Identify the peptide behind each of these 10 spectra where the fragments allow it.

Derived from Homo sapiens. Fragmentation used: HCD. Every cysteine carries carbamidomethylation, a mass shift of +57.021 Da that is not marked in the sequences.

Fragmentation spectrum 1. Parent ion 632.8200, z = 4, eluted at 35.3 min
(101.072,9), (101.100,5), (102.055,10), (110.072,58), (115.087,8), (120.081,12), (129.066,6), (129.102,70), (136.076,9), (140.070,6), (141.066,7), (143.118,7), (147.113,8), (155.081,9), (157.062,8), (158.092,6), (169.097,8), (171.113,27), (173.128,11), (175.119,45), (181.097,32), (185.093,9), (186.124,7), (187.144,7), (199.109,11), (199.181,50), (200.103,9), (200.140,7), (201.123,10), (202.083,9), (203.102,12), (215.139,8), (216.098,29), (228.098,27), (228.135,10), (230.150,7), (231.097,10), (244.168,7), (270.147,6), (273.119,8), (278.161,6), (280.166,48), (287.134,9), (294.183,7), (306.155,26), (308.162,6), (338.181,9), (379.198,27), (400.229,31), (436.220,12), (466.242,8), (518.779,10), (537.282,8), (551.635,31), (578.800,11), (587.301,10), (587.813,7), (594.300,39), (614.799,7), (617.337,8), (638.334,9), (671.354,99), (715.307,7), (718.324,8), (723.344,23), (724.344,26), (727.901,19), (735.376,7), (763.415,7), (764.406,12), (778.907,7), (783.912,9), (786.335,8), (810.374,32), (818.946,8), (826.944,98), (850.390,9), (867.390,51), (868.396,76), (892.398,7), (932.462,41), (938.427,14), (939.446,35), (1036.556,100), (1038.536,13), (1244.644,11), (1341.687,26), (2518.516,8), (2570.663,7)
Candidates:
* SSASNASGAAAPTLPAHPSTLTHPQR isolated at M+1 | 0.85
* SSASN[Deamidated]ASGAAAPTLPAHPSTLTHPQR | 0.05
A deamidated peptide is hard to tell from a heavier isotope of the unmodified one.
Peak assignments, assuming the first:
101.072: immonium Q
110.072: immonium H
157.062: b2-H2O
158.092: y1-NH3
175.119: y1
200.103: int GAA
216.098: int ASG
228.098: b3-H2O
273.119: int ASN
287.134: int ASGA
306.155: int PAH
400.229: y3
518.779: y9^2+
537.282: y4
551.635: y15^3+
578.800: y10-NH3^2+
587.301: y10^2+
617.337: int PTLPAH
638.334: y5
671.354: y12^2+
715.307: b9-H2O
727.901: y13^2+
786.335: b10-H2O
826.944: y15^2+
1036.556: y9
1244.644: y11
1341.687: y12

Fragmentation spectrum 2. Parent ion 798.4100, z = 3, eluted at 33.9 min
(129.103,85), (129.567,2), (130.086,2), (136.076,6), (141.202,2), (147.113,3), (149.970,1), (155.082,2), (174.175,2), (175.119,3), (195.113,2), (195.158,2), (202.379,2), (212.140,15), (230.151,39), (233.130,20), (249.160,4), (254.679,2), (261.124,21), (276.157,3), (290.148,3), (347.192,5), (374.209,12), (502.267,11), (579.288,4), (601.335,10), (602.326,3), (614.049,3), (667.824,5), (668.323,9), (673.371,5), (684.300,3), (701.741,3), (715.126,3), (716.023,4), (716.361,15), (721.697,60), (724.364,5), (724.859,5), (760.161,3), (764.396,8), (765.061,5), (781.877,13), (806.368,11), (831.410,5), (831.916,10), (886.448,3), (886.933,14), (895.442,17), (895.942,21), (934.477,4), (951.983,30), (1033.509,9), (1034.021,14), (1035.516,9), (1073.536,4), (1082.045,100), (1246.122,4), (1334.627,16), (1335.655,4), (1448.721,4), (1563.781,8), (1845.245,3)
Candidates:
* TKPYIQVDIGGGQTKTFAPEEI isolated at M+1 | 0.80
* TKPYIQ[Deamidated]VDIGGGQTKTFAPEEI | 0.10
A deamidated peptide is hard to tell from a heavier isotope of the unmodified one.
Peak assignments, assuming the first:
136.076: immonium Y
212.140: b2-H2O
230.151: b2
667.824: y13^2+
668.323: y13^2+ iso1
721.697: y20^3+
724.364: y14^2+
724.859: y14^2+ iso1
764.396: y21^3+
781.877: y15^2+
831.410: y16^2+
831.916: y16^2+ iso1
886.933: y17-NH3^2+
895.442: y17^2+
895.942: y17^2+ iso1
934.477: y8
951.983: y18^2+
1033.509: y19^2+
1035.516: y9
1073.536: y20-NH3^2+
1082.045: y20^2+
1334.627: y13

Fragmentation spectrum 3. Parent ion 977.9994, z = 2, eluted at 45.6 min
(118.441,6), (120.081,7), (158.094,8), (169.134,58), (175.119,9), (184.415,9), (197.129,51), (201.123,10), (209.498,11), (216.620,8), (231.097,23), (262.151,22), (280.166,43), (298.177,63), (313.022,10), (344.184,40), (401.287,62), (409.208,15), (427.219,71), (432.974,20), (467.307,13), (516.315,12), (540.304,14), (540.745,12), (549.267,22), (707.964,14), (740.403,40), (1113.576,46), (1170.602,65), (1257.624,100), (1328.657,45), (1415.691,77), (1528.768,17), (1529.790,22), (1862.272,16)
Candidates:
* PVTELSASGPFESHDLLR | 0.99
Peak assignments:
120.081: immonium F
158.094: y1-NH3
169.134: a2
175.119: y1
197.129: b2
201.123: int VT
231.097: int TE
280.166: b3-H2O
298.177: b3
344.184: int TEL
401.287: y3
409.208: b4-H2O
427.219: b4
516.315: y4
540.304: b5
740.403: y6
1113.576: y9
1170.602: y10
1257.624: y11
1328.657: y12
1415.691: y13
1528.768: y14

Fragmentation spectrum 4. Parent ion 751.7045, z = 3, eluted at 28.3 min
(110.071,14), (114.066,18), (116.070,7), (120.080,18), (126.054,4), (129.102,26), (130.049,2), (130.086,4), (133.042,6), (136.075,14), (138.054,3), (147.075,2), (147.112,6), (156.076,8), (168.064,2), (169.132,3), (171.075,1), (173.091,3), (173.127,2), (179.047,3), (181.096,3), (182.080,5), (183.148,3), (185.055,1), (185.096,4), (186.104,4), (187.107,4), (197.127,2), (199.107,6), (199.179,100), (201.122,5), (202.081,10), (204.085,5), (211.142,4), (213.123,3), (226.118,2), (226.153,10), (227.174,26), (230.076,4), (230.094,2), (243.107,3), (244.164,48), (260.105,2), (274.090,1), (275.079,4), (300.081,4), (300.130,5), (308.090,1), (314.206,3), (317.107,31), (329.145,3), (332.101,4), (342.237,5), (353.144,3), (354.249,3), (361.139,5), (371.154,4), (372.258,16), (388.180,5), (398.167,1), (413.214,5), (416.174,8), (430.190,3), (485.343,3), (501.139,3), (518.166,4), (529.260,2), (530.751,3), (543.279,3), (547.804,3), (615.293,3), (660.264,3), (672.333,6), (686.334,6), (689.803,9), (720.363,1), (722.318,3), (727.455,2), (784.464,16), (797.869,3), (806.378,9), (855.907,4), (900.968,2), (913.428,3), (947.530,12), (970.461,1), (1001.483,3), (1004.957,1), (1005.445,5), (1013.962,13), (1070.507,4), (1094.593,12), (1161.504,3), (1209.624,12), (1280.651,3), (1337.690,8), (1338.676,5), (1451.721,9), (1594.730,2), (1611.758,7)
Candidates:
* IISNDVCNGADFYGNQIKPK | 0.99
Peak assignments:
120.080: immonium F
129.102: y1-H2O
130.086: y1-NH3
133.042: immonium C(cam)
136.075: immonium Y
147.112: y1
173.127: int IS-CO
199.179: a2
201.122: int IS
202.081: int SN
226.153: y2-H2O
227.174: b2
230.076: int ND
243.107: int NQ
244.164: y2
260.105: int VC
275.079: int CN
300.130: int GNQ
314.206: b3
317.107: int SND
329.145: int NDV
332.101: int CNG
354.249: y3-H2O
372.258: y3
413.214: int GNQI
416.174: int SNDV
430.190: int ISND
485.343: y4
543.279: b5
547.804: y9^2+
727.455: y6
784.464: y7
797.869: y14-NH3^2+
806.378: y14^2+
855.907: y15^2+
913.428: y16^2+
947.530: y8
970.461: y17^2+
1004.957: y18-H2O^2+
1005.445: y18-NH3^2+
1013.962: y18^2+
1070.507: y19^2+
1094.593: y9
1209.624: y10
1280.651: y11
1337.690: y12
1451.721: y13
1594.730: y14-NH3
1611.758: y14

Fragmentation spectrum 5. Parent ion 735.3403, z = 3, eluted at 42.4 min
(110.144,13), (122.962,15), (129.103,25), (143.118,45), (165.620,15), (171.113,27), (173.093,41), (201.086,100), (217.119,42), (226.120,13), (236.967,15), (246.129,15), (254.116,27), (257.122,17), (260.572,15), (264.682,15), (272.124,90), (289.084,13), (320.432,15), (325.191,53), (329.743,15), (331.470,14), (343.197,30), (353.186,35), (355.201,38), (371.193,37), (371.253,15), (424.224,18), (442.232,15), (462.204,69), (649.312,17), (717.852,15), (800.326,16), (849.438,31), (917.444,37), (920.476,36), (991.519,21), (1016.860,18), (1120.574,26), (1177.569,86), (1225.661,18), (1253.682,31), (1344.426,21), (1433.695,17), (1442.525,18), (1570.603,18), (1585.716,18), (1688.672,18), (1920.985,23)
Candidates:
* EAAVAEAEQQGEAALSDARCK | 0.90
Peak assignments:
129.103: y1-H2O
173.093: a2
201.086: b2
254.116: b3-H2O
272.124: b3
343.197: a4
353.186: b4-H2O
371.193: b4
424.224: b5-H2O
442.232: b5
649.312: y5
849.438: y7
917.444: y17^2+
920.476: y8
991.519: y9
1177.569: y11
1433.695: y13

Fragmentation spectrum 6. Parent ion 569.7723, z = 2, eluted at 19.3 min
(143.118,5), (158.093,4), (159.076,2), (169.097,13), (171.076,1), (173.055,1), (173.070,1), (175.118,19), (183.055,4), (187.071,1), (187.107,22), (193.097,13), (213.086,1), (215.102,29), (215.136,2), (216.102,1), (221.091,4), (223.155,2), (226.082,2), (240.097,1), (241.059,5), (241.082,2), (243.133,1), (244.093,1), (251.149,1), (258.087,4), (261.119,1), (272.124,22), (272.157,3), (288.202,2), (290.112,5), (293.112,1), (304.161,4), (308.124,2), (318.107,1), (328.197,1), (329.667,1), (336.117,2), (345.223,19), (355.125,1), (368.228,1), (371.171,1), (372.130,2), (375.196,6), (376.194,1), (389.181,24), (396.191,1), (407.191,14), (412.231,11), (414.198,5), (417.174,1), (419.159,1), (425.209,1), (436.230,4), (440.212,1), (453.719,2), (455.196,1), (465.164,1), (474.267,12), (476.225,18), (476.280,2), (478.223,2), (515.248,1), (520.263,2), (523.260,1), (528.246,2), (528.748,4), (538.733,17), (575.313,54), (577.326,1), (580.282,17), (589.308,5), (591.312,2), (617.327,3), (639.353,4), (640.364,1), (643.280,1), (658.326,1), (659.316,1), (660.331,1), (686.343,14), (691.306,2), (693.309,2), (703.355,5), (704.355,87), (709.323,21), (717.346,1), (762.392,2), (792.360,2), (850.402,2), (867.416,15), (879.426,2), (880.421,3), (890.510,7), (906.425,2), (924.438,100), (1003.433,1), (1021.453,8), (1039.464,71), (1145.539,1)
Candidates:
* VDGYETEGIR | 0.99
Peak assignments:
158.093: y1-NH3
159.076: int EG-CO
173.055: int DG
175.118: y1
187.071: int EG
187.107: a2
193.097: int GY-CO
215.102: b2
221.091: int GY
272.124: b3
288.202: y2
293.112: int YE
328.197: y3-NH3
336.117: int DGY
345.223: y3
417.174: b4-H2O
425.209: y7-H2O^2+
453.719: y8-H2O^2+
465.164: int DGYE
474.267: y4
575.313: y5
686.343: y6-H2O
704.355: y6
867.416: y7
906.425: y8-H2O
924.438: y8
1021.453: y9-H2O
1039.464: y9

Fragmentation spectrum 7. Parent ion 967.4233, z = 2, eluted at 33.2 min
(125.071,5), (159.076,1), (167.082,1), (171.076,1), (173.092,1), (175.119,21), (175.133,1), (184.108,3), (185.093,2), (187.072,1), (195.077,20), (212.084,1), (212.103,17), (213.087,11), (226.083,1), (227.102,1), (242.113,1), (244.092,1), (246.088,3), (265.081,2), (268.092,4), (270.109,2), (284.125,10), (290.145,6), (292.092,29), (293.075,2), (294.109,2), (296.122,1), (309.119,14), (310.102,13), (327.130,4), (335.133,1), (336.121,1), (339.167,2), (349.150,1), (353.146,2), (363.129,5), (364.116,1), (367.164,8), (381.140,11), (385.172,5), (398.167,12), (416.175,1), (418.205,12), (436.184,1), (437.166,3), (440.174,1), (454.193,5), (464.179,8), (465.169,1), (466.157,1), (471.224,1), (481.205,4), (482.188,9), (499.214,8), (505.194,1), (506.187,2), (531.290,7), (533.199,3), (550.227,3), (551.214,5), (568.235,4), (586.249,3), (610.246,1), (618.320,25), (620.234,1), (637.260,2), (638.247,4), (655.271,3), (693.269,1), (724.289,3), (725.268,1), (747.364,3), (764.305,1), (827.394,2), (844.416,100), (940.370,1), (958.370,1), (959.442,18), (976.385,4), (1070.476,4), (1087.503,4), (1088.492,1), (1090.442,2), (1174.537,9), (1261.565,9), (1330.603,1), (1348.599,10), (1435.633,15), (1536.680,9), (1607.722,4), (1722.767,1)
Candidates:
* NPN[Deamidated]ATSSSSQDPESLQDR | 0.95
Peak assignments:
159.076: int N[Deamidated]A-CO
173.092: int AT
175.119: y1
184.108: a2
185.093: int PN[Deamidated]-CO
187.072: int N[Deamidated]A
195.077: b2-NH3
212.103: b2
213.087: int PN[Deamidated]
227.102: int PE
244.092: int QD
284.125: int PN[Deamidated]A
290.145: y2
309.119: b3-H2O
310.102: b3-NH3
327.130: b3
381.140: b4-NH3
385.172: int PN[Deamidated]AT
398.167: b4
418.205: y3
471.224: a5
481.205: b5-H2O
482.188: b5-NH3
499.214: b5
531.290: y4
568.235: b6-H2O
586.249: b6
618.320: y5
655.271: b7-H2O
747.364: y6
827.394: y7-NH3
844.416: y7
958.370: b10-NH3
959.442: y8
1070.476: y9-NH3
1087.503: y9
1174.537: y10
1261.565: y11
1348.599: y12
1435.633: y13
1536.680: y14
1607.722: y15

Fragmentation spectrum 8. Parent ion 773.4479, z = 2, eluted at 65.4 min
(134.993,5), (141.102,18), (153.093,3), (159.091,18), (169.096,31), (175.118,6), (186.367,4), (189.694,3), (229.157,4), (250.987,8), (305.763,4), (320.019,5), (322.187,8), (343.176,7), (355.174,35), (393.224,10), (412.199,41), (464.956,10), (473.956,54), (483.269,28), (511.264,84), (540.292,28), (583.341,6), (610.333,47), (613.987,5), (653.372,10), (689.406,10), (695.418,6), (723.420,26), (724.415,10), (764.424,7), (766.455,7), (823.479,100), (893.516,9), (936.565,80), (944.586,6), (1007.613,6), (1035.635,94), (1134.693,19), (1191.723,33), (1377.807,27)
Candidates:
* PAWGVVLGLLFAFR | 0.99
Peak assignments:
141.102: a2
159.091: immonium W
169.096: b2
175.118: y1
322.187: y2
343.176: int WGV
355.174: b3
393.224: y3
412.199: b4
483.269: a5
511.264: b5
540.292: y4
610.333: b6
653.372: y5
689.406: y12^2+
695.418: a7
723.420: b7
766.455: y6
823.479: y7
893.516: b9
936.565: y8
1035.635: y9
1134.693: y10
1191.723: y11
1377.807: y12

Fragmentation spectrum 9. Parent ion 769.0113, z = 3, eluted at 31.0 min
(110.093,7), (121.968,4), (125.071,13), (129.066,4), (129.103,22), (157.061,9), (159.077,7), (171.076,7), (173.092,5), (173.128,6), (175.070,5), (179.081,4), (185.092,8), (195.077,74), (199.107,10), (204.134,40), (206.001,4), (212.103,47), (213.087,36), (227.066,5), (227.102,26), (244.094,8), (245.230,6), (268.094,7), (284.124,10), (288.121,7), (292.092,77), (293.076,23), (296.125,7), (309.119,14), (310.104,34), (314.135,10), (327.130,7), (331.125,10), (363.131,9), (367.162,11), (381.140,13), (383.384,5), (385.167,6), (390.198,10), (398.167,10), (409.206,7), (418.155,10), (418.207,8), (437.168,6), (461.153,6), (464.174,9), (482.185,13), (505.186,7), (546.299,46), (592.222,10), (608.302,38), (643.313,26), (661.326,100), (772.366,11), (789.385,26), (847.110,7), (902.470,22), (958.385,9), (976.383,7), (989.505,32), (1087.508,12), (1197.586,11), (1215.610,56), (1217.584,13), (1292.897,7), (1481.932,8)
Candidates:
* NPN[Deamidated]ATSSSSQDPESLQDRGEGK | 0.80
* N[Deamidated]PNATSSSSQDPESLQDRGEGK | 0.15
Localization is not certain.
Peak assignments, assuming the first:
129.103: y1-H2O
157.061: int SS-H2O
173.092: int AT
175.070: int SS
185.092: int PN[Deamidated]-CO
195.077: b2-NH3
199.107: int PE-CO
204.134: y2
212.103: b2
213.087: int PN[Deamidated]
227.102: int PE
244.094: int QD
284.124: int PN[Deamidated]A
288.121: int N[Deamidated]AT
296.125: int PES-H2O
309.119: b3-H2O
310.104: b3-NH3
314.135: int PES
327.130: b3
331.125: int SQD
381.140: b4-NH3
390.198: y4
398.167: b4
418.155: int SSQD
482.185: b5-NH3
546.299: y5
608.302: y11^2+
643.313: y6-H2O
661.326: y6
772.366: y7-NH3
789.385: y7
902.470: y8
989.505: y9
1197.586: y11-H2O

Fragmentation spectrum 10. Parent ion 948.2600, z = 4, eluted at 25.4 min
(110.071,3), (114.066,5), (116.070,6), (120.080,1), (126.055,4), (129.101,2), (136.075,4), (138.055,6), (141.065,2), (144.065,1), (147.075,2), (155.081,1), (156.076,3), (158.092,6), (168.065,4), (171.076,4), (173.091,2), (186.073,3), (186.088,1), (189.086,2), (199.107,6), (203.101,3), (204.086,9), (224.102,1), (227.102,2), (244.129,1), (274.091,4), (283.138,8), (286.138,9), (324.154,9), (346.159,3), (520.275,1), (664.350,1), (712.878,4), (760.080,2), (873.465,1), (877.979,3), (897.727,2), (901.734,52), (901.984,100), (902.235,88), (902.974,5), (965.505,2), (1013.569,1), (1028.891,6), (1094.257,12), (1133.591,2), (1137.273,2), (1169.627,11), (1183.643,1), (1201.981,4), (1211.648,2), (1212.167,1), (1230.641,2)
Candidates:
* NAPPEPVPPPRAAPAPTHVRSPQPPPPAPAPARDELP isolated at M+1 | 0.90
Peak assignments:
110.071: immonium H
116.070: y1
158.092: a2
186.088: b2
283.138: b3
664.350: y13^2+
712.878: y14^2+
901.734: y35^4+
901.984: y35^4+ iso1
902.235: y35^4+ iso2
965.505: y9
1028.891: y30^3+
1094.257: y32^3+
1133.591: y11
1137.273: y33^3+
1169.627: y34^3+
1201.981: y35^3+
1230.641: y12